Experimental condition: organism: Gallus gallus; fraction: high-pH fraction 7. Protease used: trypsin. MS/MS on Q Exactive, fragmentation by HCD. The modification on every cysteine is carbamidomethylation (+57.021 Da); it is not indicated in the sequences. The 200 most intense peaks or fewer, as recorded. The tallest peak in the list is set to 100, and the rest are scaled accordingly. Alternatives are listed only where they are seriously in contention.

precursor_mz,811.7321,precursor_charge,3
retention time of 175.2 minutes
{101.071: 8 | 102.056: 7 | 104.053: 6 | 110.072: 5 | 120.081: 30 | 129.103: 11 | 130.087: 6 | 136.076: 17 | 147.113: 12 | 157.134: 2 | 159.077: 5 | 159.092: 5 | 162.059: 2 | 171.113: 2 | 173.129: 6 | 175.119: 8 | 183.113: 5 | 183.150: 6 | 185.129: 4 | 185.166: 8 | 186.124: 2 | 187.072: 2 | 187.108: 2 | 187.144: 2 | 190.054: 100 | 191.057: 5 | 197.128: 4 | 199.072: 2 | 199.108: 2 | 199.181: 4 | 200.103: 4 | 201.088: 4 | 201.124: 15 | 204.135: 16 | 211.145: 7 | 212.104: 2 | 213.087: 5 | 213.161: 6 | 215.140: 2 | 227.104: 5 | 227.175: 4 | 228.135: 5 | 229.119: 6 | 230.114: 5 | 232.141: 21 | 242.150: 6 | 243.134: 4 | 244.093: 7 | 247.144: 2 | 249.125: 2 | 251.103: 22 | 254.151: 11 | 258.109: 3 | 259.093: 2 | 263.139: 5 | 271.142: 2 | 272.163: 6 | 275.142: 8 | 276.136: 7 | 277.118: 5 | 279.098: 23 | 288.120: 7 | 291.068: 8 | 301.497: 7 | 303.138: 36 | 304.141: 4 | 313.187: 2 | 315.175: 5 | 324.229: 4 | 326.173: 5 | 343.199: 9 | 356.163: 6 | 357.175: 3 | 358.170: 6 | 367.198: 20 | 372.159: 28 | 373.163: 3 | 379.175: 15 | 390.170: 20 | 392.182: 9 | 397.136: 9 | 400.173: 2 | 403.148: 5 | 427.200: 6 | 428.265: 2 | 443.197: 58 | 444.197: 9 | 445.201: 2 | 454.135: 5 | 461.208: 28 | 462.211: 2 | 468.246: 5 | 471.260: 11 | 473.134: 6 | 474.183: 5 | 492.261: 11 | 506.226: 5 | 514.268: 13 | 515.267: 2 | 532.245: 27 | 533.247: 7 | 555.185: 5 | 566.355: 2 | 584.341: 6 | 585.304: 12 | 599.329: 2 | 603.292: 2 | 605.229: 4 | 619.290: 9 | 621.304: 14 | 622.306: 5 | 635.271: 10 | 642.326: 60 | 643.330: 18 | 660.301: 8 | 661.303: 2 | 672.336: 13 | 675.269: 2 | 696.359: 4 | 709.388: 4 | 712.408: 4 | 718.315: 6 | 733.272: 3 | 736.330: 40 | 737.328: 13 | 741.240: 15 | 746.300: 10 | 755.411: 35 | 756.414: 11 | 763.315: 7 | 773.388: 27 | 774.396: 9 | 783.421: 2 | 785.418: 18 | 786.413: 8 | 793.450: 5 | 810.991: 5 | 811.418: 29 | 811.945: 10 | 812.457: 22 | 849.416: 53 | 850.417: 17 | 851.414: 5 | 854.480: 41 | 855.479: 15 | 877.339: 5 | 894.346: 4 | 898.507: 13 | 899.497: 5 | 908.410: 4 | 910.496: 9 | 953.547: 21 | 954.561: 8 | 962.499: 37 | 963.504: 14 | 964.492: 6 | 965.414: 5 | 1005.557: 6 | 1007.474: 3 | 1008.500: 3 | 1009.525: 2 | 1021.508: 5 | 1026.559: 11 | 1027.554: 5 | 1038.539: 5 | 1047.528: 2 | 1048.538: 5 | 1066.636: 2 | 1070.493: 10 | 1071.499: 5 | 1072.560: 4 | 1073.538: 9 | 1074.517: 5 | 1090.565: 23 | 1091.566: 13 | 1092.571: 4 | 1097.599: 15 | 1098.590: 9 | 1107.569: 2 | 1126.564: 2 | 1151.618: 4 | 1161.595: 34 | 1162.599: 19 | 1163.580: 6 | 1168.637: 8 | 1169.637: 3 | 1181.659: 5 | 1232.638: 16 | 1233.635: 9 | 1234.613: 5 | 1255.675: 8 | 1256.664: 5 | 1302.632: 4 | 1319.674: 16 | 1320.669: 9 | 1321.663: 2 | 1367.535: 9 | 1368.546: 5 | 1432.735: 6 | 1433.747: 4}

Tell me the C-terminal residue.
Lysine, written K.

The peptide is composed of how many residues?
23 residues in total.

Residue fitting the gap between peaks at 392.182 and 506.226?
Gap 114.044: asparagine (N), residue mass 114.043.

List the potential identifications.
1. DYLNEGAMADTADLVVLGAFYGK (very likely, 90%)

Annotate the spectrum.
[(642.33, "y6"), (854.48, "y8"), (755.41, "y7"), (120.08, "F immonium"), (773.39, "y22³⁺"), (279.10, "b2"), (251.10, "a2"), (953.55, "y9"), (367.20, "y3"), (643.33, "y6 isotope"), (136.08, "Y immonium"), (204.14, "y2"), (855.48, "y8 isotope"), (514.27, "y4"), (585.30, "y5"), (147.11, "y1"), (129.10, "y1-H2O"), (756.41, "y7 isotope"), (635.27, "b5"), (746.30, "b7-NH3"), (1367.54, "b13"), (392.18, "b3"), (102.06, "E immonium"), (276.14, "internal GAF"), (288.12, "internal ADT"), (130.09, "y1-NH3"), (242.15, "internal LGA"), (104.05, "M immonium"), (1368.55, "b13 isotope"), (877.34, "b8-NH3"), (403.15, "internal DTAD"), (965.41, "b9"), (506.23, "b4"), (1021.51, "y20²⁺"), (1181.66, "y11"), (357.18, "internal LNE"), (258.11, "internal EGA"), (1066.64, "y10"), (187.11, "y2-NH3"), (675.27, "b6-NH3"), (515.27, "y4 isotope"), (249.13, "y4-NH3²⁺"), (186.12, "y2-H2O")]